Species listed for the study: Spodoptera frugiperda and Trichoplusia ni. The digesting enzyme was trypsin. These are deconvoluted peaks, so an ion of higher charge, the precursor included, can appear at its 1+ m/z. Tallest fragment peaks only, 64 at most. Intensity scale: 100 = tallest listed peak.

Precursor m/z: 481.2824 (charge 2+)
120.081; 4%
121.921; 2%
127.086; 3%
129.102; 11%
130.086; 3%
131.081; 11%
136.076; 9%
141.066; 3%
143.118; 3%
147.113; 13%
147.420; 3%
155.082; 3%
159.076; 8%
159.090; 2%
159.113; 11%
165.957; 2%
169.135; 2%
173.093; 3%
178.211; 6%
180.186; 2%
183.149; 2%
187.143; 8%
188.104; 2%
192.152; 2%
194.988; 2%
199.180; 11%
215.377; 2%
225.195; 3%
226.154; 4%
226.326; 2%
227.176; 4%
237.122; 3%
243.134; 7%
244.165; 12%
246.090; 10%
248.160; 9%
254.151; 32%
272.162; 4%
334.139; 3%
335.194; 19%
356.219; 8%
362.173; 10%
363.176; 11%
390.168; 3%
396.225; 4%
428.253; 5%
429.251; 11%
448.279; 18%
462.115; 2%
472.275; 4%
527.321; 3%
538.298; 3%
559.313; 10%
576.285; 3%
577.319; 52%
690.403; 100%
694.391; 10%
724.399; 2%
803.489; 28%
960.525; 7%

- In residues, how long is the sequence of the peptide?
  Peptide length = 9 residues.

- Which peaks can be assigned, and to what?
  147.113 [y1] | 248.160 [y2] | 335.194 [y3] | 448.279 [y4] | 577.319 [y5] | 690.403 [y6] | 803.489 [y7] | 159.076 [b2] | 272.162 [b3] | 129.102 [y1-H2O] | 130.086 [y1-NH3] | 559.313 [y5-H2O] | 141.066 [b2-H2O] | 254.151 [b3-H2O] | 131.081 [a2] | 244.165 [a3] | 472.275 [parent-H2O 2+] | 199.180 [int IL-CO] | 227.176 [int IL] | 243.134 [int LE] | 356.219 [int ILE]

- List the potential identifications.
  GTILELSTK - secure, 99%

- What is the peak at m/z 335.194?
  The ion y3 gives the peak at m/z 335.194; it corresponds to the last 3 residues (STK), charge 1+.

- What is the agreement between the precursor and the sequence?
  Taking 481.2819 as the calculated m/z, the error equals +1.1 ppm.

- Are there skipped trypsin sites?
  None present.